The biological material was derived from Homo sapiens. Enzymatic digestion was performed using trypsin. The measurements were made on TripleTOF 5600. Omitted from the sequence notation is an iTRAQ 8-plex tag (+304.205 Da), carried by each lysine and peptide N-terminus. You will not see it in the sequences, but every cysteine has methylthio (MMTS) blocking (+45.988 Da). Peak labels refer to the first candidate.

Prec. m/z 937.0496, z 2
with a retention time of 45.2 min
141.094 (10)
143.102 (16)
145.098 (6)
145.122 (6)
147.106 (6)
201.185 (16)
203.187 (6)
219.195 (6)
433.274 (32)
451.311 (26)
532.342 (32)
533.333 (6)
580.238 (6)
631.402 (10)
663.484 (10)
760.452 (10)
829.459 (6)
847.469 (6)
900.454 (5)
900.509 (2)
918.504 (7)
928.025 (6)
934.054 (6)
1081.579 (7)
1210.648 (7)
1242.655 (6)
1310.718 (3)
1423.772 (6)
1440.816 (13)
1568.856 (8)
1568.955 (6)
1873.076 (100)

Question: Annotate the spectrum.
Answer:
| m/z | ion |
|---|---|
| 451.311 | y1 +K |
| 663.484 | y3 +VI |
| 1440.816 | y10 |
| 433.274 | b1 +Q |
| 532.342 | b2 +V |
| 631.402 | b3 +V |
| 760.452 | b4 +E |
| 847.469 | b5 +S |
| 918.504 | b6 +A |
| 1081.579 | b7 +Y |
| 1210.648 | b8 +E |
| 1423.772 | y10-NH3 |
| 829.459 | b5-H2O |
| 900.509 | b6-H2O |
| 928.025 | precursor-H2O++ |
| 1873.076 | precursor |

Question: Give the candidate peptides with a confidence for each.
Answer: QVVESAYEVIK 99%

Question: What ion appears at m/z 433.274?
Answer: You are looking at b1 at m/z 433.274, which corresponds to the first residue (Q), charge 1+.

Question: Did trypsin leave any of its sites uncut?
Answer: Missed sites: 0.

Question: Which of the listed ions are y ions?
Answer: y1, y3 and y10.

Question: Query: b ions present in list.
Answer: b1, b2, b3, b4, b5, b6, b7 and b8.